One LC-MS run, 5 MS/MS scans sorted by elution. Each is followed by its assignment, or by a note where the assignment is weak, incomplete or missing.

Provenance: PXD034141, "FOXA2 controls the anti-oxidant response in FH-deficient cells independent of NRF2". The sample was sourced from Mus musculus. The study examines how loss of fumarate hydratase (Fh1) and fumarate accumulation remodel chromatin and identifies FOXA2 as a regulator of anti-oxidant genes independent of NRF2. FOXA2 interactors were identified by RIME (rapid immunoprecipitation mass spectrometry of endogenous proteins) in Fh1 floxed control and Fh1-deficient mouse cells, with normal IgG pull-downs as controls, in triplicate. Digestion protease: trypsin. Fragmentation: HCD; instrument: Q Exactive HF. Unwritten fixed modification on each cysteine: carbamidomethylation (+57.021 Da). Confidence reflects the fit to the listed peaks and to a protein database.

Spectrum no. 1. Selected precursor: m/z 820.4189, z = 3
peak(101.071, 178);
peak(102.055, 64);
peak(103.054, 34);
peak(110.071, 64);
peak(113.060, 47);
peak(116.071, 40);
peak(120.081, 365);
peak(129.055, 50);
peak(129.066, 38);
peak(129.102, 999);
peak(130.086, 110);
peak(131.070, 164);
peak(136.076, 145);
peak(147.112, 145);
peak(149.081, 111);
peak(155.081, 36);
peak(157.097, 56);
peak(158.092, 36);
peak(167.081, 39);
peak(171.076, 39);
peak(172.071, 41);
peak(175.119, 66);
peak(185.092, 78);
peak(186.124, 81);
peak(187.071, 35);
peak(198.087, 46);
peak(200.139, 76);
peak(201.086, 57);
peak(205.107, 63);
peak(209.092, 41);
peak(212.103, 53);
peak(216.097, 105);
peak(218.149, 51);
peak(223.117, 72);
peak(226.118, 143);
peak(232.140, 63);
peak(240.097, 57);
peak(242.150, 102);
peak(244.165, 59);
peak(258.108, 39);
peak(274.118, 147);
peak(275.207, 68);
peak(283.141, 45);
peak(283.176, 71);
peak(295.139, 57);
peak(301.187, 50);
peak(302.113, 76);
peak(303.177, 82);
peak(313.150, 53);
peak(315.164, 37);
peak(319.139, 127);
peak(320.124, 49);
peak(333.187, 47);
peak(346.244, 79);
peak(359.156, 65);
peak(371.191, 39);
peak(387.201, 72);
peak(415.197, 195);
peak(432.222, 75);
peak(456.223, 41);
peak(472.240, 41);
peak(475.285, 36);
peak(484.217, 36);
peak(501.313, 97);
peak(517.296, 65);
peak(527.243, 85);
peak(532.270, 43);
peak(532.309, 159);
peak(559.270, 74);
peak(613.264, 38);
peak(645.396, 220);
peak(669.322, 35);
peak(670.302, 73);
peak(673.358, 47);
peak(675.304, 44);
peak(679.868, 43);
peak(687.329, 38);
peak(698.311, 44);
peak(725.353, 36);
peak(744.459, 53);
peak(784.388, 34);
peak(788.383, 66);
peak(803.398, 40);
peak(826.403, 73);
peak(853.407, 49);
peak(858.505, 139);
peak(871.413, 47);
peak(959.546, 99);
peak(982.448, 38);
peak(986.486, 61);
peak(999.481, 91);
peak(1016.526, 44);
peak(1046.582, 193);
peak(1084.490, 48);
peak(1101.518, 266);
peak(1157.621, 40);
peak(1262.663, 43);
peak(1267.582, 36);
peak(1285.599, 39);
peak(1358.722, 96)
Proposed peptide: NGFIQ[-17.0265]SLKDDPSQSTNVLGEAKK
Assignment confidence: 0.70
Alternative assignments: none
Assigned peaks:
101.071 → imm(Q)
102.055 → imm(E)
120.081 → imm(F)
129.102 → y1-H2O
130.086 → y1-NH3
147.112 → y1
172.071 → b2
240.097 → int. GEA-H2O
258.108 → int. GEA
275.207 → y2
295.139 → int. PSQ-H2O
302.113 → b3-NH3
313.150 → int. PSQ
315.164 → int. TNV
319.139 → b3
346.244 → y3
359.156 → int. KDD
371.191 → int. LGEA
415.197 → b4-NH3
432.222 → b4
472.240 → int. LKDD
475.285 → y4
532.309 → y5
613.264 → b6-NH3
645.396 → y6
679.868 → y13++
725.353 → b7-H2O
744.459 → y7
858.505 → y8
959.546 → y9
986.486 → b9
1046.582 → y10
1084.490 → b10-NH3
1101.518 → b10
1157.621 → y11-NH3
1267.582 → b12-H2O
1285.599 → b12
1358.722 → y13

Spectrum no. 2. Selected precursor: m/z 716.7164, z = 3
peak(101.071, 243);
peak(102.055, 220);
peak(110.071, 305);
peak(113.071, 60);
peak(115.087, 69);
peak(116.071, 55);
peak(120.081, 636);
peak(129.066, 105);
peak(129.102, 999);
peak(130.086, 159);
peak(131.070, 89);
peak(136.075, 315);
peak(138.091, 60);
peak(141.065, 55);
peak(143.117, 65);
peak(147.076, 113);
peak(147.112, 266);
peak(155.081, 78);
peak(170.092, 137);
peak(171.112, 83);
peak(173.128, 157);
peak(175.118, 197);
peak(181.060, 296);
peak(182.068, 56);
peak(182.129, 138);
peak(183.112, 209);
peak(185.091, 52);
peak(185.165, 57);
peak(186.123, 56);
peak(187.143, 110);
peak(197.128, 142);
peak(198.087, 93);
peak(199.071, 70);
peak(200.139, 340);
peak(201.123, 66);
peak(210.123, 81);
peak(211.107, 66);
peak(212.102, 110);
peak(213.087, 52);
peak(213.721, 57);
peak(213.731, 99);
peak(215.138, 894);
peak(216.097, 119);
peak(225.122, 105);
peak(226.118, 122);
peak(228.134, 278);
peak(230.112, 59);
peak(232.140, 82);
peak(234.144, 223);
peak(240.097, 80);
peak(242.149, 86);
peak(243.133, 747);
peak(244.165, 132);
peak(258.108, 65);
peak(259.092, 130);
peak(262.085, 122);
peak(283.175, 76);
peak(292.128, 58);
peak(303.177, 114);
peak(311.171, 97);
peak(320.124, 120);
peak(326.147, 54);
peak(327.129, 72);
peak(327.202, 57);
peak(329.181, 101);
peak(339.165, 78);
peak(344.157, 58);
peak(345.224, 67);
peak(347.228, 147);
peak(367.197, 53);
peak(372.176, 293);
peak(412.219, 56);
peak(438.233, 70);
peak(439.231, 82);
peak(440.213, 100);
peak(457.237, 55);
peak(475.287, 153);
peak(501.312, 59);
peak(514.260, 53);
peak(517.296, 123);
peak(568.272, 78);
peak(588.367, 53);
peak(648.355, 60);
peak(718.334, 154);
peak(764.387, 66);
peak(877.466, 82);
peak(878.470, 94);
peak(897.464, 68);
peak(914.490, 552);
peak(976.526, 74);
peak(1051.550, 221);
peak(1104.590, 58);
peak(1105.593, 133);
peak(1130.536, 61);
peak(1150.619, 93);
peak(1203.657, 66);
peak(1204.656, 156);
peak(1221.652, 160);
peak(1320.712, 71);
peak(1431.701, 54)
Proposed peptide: IEELNTQVAVHS[-18.0106]EQIQISK
Assignment confidence: 0.55
Alternative assignments: IEELNTQVAVHSE[-18.0106]QIQISK, probability 0.35
Assigned peaks for the first candidate:
101.071 → imm(Q)
102.055 → imm(E)
110.071 → imm(H)
129.102 → y1-H2O
130.086 → y1-NH3
147.112 → y1
215.138 → a2
225.122 → b2-H2O
234.144 → y2
243.133 → b2
311.171 → int. LNT-H2O
326.147 → int. NTQ-H2O
327.129 → int. S[-18.0106]EQ
329.181 → int. LNT
344.157 → int. NTQ
347.228 → y3
372.176 → b3
440.213 → int. S[-18.0106]EQI
457.237 → int. LNTQ
475.287 → y4
588.367 → y5
897.464 → y8-NH3
914.490 → y8
1051.550 → y9
1150.619 → y10
1221.652 → y11
1320.712 → y12

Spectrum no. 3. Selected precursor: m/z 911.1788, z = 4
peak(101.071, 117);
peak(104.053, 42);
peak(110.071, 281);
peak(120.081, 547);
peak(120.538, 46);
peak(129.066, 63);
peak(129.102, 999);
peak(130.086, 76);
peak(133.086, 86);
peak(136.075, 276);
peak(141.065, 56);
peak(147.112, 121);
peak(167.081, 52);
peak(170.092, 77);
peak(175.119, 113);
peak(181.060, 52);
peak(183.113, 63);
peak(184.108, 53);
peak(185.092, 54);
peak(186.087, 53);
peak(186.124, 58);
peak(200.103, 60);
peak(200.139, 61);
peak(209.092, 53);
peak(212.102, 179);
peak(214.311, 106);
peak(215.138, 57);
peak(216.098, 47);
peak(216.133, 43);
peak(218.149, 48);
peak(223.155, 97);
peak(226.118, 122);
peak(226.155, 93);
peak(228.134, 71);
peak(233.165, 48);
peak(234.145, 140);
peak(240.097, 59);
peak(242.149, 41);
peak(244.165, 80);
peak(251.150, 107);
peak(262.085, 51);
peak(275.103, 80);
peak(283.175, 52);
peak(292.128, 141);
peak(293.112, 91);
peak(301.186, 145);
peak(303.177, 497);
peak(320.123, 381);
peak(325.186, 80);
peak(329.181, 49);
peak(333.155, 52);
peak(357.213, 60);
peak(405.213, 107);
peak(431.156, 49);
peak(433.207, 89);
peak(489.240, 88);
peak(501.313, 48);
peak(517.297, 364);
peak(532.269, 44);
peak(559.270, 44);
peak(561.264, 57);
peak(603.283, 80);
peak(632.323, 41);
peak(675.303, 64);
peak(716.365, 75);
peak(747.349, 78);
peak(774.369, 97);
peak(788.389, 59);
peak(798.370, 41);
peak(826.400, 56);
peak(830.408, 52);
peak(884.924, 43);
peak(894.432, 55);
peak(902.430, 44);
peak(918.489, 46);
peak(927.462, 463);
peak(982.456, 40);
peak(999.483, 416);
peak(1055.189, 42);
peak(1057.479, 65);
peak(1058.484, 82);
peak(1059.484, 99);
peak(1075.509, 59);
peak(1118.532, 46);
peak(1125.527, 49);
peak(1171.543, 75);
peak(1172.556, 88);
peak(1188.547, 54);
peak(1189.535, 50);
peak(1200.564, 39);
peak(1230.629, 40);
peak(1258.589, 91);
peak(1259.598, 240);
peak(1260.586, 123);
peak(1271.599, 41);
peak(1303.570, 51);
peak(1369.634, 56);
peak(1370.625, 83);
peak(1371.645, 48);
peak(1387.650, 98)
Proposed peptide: ADAQQNK[+42.0106]FNKDQQSAFYEILNM[+15.9949]PNLNEEQR
Assignment confidence: 0.30
Alternative assignments: none
Assigned peaks:
101.071 → imm(Q)
104.053 → imm(M)
120.081 → imm(F)
136.075 → imm(Y)
175.119 → y1
240.097 → b3-H2O
303.177 → y2
325.186 → int. PNL
561.264 → y4
675.303 → y5
788.389 → y6
798.370 → b7
902.430 → y7
982.456 → y8-NH3
999.483 → y8
1059.484 → b9
1370.625 → b23++

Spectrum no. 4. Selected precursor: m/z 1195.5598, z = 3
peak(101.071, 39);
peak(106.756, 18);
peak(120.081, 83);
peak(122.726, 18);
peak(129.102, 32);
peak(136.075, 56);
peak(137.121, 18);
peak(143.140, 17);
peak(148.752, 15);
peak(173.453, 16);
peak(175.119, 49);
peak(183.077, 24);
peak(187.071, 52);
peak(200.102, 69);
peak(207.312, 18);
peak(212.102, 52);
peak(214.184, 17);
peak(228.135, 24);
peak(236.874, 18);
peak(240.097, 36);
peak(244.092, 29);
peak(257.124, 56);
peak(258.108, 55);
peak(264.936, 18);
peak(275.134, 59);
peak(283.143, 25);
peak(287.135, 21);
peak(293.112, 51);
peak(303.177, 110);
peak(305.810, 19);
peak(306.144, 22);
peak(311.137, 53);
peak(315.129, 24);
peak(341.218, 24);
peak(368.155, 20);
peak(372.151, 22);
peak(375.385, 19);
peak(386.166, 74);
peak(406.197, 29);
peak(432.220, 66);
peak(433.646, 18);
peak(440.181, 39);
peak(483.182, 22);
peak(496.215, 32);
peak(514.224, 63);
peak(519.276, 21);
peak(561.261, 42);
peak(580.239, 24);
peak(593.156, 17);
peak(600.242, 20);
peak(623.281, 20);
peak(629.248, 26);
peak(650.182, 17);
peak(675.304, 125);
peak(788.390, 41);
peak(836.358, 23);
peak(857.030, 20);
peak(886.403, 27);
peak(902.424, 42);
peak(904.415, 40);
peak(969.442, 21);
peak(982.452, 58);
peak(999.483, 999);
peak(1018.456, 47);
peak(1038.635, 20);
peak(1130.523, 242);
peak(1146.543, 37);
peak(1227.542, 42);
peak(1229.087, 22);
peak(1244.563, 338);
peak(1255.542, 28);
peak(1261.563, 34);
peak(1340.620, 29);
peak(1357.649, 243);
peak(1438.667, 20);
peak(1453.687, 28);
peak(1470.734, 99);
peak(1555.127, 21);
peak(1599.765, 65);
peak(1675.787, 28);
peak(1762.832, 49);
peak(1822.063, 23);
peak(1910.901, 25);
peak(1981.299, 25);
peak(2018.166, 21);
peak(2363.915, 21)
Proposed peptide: ADAQQN[+0.9840]KFNKDQQSAFYEILNMPNLNEEQR
Assignment confidence: 0.98
Alternative assignments: none
Chemical formula: C153H234N44O54S; Order not shown by the fragments: A1-D2, K7-F8, D11-F16
Assigned peaks:
101.071 → imm(Q)
120.081 → imm(F)
136.075 → imm(Y)
175.119 → y1
187.071 → b2
200.102 → int. AQ
212.102 → int. PN
228.135 → int. LN
240.097 → b3-H2O
244.092 → int. QN[+0.9840]
257.124 → int. QQ
258.108 → b3
283.143 → int. FY-CO
287.135 → int. QSA
293.112 → int. YE
303.177 → y2
306.144 → int. SAF
311.137 → int. FY
315.129 → int. DAQ
341.218 → int. ILN
368.155 → b4-H2O
372.151 → int. QQN[+0.9840]
386.166 → b4
406.197 → int. YEI
432.220 → y3
440.181 → int. FYE
496.215 → b5-H2O
514.224 → b5
561.261 → y4
629.248 → b6
675.304 → y5
788.390 → y6
886.403 → b8-H2O
902.424 → y7
904.415 → b8
982.452 → y8-NH3
999.483 → y8
1018.456 → b9
1130.523 → y9
1146.543 → b10
1227.542 → y10-NH3
1244.563 → y10
1340.620 → y11-NH3
1357.649 → y11
1470.734 → y12
1599.765 → y13
1762.832 → y14

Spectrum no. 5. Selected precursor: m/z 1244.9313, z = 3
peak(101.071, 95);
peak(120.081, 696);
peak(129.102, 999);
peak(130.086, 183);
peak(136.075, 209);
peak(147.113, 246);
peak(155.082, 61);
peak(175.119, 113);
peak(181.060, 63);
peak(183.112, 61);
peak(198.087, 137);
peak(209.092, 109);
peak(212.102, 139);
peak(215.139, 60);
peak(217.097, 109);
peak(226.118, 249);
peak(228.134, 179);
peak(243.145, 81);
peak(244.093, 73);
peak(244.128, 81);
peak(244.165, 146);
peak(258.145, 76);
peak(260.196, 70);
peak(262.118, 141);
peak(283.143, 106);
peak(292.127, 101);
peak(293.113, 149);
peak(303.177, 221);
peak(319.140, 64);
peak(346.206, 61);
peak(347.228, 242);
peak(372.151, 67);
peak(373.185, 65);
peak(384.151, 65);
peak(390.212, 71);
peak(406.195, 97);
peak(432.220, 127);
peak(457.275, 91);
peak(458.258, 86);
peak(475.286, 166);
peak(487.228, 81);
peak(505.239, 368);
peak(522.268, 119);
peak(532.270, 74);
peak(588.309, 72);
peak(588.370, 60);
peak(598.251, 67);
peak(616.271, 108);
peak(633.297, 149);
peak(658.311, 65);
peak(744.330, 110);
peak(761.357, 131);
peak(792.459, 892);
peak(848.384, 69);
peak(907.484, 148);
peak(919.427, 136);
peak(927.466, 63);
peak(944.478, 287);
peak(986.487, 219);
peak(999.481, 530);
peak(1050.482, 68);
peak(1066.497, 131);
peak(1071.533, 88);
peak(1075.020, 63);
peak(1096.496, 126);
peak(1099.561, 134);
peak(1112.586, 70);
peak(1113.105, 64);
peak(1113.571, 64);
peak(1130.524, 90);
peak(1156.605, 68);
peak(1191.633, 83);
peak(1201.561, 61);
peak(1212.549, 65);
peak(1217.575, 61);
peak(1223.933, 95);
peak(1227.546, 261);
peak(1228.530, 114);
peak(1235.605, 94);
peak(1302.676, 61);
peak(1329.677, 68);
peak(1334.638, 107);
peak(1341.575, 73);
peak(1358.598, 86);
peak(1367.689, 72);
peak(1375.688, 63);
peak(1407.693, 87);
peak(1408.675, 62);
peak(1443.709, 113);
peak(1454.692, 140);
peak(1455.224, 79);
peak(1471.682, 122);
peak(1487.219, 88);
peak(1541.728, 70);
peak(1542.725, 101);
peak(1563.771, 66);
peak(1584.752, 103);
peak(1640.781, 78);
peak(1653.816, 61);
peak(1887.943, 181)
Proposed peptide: FNKDQQSAFYEILNM[+15.9949]PNLNEEQRN[+0.9840]GFIQSLK
Assignment confidence: 0.95
Alternative assignments: none
Chemical formula: C164H250N44O54S; Order not shown by the fragments: F1-N2, Y10-E11, N14-M15, P16-L18, N19-R23, G25-F26
Assigned peaks:
101.071 → imm(Q)
120.081 → imm(F)
129.102 → y1-H2O
130.086 → y1-NH3
136.075 → imm(Y)
147.113 → y1
212.102 → int. PN
228.134 → int. LN
243.145 → int. NK
244.093 → int. DQ
244.128 → int. KD
260.196 → y2
262.118 → b2
293.113 → int. YE
347.228 → y3
372.151 → int. DQQ
373.185 → b3-NH3
390.212 → b3
406.195 → int. YEI
457.275 → y4-H2O
458.258 → y4-NH3
475.286 → y4
487.228 → b4-H2O
505.239 → b4
588.370 → y5
616.271 → b5-NH3
633.297 → b5
744.330 → b6-NH3
761.357 → b6
792.459 → y7
848.384 → b7
907.484 → y8
919.427 → b8
944.478 → y16++
1066.497 → b9
1075.020 → y18++
1302.676 → y11-H2O
1341.575 → b11-NH3
1358.598 → b11
1375.688 → y23-CH4SO++
1407.693 → y23++
1471.682 → b12
1563.771 → y13
1584.752 → b13
1887.943 → y16